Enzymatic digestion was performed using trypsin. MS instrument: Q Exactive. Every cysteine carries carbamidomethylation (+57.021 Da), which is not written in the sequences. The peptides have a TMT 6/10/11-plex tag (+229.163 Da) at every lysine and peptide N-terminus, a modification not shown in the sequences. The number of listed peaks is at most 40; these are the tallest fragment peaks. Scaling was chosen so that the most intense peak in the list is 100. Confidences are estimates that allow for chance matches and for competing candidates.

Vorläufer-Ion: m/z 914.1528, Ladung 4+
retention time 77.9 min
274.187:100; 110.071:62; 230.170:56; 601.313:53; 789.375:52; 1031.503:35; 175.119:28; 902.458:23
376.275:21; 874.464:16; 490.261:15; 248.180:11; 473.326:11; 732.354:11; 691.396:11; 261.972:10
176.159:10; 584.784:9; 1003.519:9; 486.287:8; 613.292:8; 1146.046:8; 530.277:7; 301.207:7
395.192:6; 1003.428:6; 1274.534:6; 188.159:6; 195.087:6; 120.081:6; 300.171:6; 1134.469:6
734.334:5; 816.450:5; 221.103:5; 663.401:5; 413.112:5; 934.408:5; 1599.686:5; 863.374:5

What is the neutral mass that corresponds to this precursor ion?
3652.582 Da [(m/z − 1.00728) × 4].

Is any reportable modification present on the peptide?
Yes, it is modified: phosphorylation on S17 and phosphorylation on S20.

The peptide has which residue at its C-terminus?
Arginine (R).

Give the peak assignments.
110.071 (immonium H), 120.081 (immonium F), 175.119 (y1), 195.087 (int. HG), 230.170 (cleaved tag), 274.187 (y2), 301.207 (b1), 486.287 (b3), 490.261 (y4), 584.784 (b9²⁺), 601.313 (b4), 613.292 (b10²⁺), 691.396 (int. GFEK), 732.354 (b5), 734.334 (y6), 789.375 (b6), 863.374 (y7), 874.464 (a7), 902.458 (b7), 934.408 (y8), 1003.428 (y9-H3PO4), 1031.503 (b8), 1134.469 (y10-H3PO4), 1599.686 (y26-H3PO4²⁺)

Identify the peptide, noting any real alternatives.
AGQDMGLEHGFEKPLDS(+79.97)AMS(+79.97)AEEDTDVR [99%]

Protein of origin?
M-phase phosphoprotein 8 (MPHOSPH8, Q99549), residues 300 to 327.

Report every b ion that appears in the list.
b1, b3, b4, b5, b6, b7, b8, b9 and b10.

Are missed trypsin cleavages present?
It has none.

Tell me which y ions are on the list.
y1, y2, y4, y6, y7 and y8.